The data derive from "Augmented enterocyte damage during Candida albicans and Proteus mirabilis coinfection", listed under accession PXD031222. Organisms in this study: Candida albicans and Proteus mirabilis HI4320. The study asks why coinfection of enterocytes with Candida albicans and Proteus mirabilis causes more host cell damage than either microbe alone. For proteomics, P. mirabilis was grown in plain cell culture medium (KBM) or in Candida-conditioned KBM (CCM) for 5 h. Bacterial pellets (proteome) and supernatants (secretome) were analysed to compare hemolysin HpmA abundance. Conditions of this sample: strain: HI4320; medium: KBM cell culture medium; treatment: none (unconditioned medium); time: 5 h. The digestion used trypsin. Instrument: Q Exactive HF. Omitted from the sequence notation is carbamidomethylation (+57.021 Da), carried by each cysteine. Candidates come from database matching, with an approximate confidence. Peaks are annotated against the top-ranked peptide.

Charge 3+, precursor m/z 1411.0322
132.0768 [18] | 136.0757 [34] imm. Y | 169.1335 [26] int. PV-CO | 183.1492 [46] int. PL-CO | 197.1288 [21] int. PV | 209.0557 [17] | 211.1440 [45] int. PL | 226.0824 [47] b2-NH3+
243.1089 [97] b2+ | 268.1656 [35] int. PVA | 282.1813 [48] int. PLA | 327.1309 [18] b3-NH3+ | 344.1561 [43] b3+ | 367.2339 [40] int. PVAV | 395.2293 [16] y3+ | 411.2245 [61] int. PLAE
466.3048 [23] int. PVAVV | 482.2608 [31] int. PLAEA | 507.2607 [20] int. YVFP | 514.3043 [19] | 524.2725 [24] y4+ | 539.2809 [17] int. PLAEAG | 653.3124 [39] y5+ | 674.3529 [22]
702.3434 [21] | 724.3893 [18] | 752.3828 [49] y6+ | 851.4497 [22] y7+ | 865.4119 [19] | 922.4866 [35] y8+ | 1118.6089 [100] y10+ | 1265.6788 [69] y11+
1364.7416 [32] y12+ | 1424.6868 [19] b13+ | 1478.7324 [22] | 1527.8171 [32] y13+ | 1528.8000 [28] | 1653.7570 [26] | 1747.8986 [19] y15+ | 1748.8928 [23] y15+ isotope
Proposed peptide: NQTPEVEAAHSFLSQVTYPLAEAGYYVFPVAVVEETFK, 90%
Mods: none
Elemental formula: C197H288N44O60
Mass error: -2.1 ppm
Bonds covered: 14 of 37
Organism: Proteus mirabilis
Stretches of unproven order: N1-Q2, P4-L13, S14-A23, G24-Y25, P29-V30, T36-K38